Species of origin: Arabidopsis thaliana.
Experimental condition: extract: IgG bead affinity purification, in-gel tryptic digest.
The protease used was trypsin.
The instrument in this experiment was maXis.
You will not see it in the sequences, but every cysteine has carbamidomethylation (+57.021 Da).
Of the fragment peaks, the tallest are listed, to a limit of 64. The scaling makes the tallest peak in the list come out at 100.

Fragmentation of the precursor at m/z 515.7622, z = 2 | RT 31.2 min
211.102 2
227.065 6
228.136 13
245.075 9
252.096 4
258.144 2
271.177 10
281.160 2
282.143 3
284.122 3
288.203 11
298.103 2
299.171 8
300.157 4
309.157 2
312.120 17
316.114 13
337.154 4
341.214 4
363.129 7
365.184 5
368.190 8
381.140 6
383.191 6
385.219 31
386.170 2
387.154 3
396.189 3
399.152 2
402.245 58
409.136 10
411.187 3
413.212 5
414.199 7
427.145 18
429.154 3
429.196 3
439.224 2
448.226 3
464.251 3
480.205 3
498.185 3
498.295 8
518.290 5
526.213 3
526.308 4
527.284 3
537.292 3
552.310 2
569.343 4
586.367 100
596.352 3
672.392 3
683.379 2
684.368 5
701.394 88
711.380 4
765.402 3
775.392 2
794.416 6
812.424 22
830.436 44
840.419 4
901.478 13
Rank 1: EAEDALNIR (prob. 99%)
Modified residues: none; Chemical formula: C42H71N13O17; Calculated monoisotopic mass: 1029.5091 Da; Error: +0.7 ppm; Share of listed intensity explained: 76%; Backbone bonds with an ion: 6 of 8; Precursor neutral mass: 1029.510 Da; Order not fixed by the main ion series: A5-L6, I8-R9
Matched peaks:
211.102 2 ?
227.065 6 internal-ED-H2O
228.136 13 internal-LN
245.075 9 internal-ED
252.096 4 ?
258.144 2 ?
271.177 10 y2-NH3
281.160 2 ?
282.143 3 ?
284.122 3 ?
288.203 11 y2
298.103 2 internal-AED-H2O
299.171 8 internal-ALN
300.157 4 internal-DAL
309.157 2 ?
312.120 17 b3-H2O
316.114 13 internal-AED
337.154 4 ?
341.214 4 ?
363.129 7 ?
365.184 5 ?
368.190 8 ?
381.140 6 ?
383.191 6 ?
385.219 31 y3-NH3
386.170 2 ?
387.154 3 internal-AEDA
396.189 3 ?
399.152 2 ?
402.245 58 y3
409.136 10 ?
411.187 3 ?
413.212 5 ?
414.199 7 internal-DALN
427.145 18 b4-H2O
429.154 3 ?
429.196 3 internal-EDAL
439.224 2 ?
448.226 3 ?
464.251 3 ?
480.205 3 ?
498.185 3 b5-H2O
498.295 8 ?
518.290 5 ?
526.213 3 ?
526.308 4 ?
527.284 3 ?
537.292 3 ?
552.310 2 ?
569.343 4 y5-NH3
586.367 100 y5
596.352 3 ?
672.392 3 ?
683.379 2 y6-H2O
684.368 5 y6-NH3
701.394 88 y6
711.380 4 ?
765.402 3 ?
775.392 2 ?
794.416 6 ?
812.424 22 y7-H2O
830.436 44 y7
840.419 4 ?
901.478 13 y8